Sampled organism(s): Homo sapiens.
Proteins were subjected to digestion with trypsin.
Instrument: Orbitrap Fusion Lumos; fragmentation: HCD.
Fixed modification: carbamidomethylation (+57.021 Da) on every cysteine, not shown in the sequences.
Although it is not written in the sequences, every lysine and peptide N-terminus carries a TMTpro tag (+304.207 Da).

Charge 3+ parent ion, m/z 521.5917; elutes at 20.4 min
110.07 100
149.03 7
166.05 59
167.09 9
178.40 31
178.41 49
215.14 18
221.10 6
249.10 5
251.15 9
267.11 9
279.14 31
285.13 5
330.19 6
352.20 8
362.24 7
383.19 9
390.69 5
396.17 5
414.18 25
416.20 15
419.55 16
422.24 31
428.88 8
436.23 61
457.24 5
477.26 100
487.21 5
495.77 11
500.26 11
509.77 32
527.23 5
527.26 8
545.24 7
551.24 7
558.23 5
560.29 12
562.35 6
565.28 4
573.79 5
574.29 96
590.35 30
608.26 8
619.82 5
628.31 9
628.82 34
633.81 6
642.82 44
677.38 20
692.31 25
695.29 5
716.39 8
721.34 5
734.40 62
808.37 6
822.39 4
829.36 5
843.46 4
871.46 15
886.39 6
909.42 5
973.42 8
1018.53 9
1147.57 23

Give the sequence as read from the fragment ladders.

The precursor sits at m/z 521.5917 with charge 3+, so the neutral mass is 1561.753 Da.

Here is the y series, read from the C-terminus and starting from water plus a proton (19.018):
y1 166.05: +147.03 = M(+15.99)
y2 279.14: +113.09 = L/I
y3 416.20: +137.06 = H
y4 545.24: +129.04 = E
y5 692.31: +147.07 = F
y6 829.36: +137.05 = H
y7 886.39: +57.03 = G
y8 973.42: +87.03 = S
Going from the last y ion to the whole peptide (MH+): 589.34 = perhaps E + R, or V + W, after taking off the terminal +304.21 (order unknown)

Here is the b series, read from the N-terminus and starting from a proton (1.007):
b1 362.24: +361.23 = G with the terminal +304.21
b2 477.26: +115.02 = D
b3 590.35: +113.09 = L/I
b4 677.38: +87.03 = S
b5 734.40: +57.02 = G
b6 871.46: +137.06 = H
b7 1018.53: +147.07 = F
b8 1147.57: +129.04 = E
Gap between the last b ion and the whole peptide (MH+, less water): 397.18 = residues left unassigned

The peptide in the match is GDLSGHFEHLM[Oxidation], at 1561.752 Da by calculation. The masses do not tell L from I, so that choice is not read from the ladders.

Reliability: high, 99%
Fragment assignments: 166.05 y1+ | 279.14 y2+ | 416.20 y3+ | 545.24 y4+ | 692.31 y5+ | 829.36 y6+ | 886.39 y7+ | 973.42 y8+ | 487.21 y8++ | 362.24 b1+ | 477.26 b2+ | 590.35 b3+ | 677.38 b4+ | 734.40 b5+ | 871.46 b6+ | 436.23 b6++ | 1018.53 b7+ | 509.77 b7++ | 1147.57 b8+ | 574.29 b8++ | 642.82 b9++ | 215.14 y2-CH4SO+ | 352.20 y3-CH4SO+ | 527.23 y4-H2O+ | 628.31 y5-CH4SO+ | 822.39 y7-CH4SO+ | 909.42 y8-CH4SO+ | 716.39 b5-H2O+ | 565.28 b8-H2O++ | 633.81 b9-H2O++ | 562.35 a3+ | 843.46 a6+ | 500.26 prec-CH4SO+++ | 249.10 int. EH-H2O | 251.15 int. HL | 267.11 int. EH | 285.13 int. HF | 396.17 int. HFE-H2O | 414.18 int. HFE | 527.26 int. FEHL | 551.24 int. HFEH | 110.07 immonium H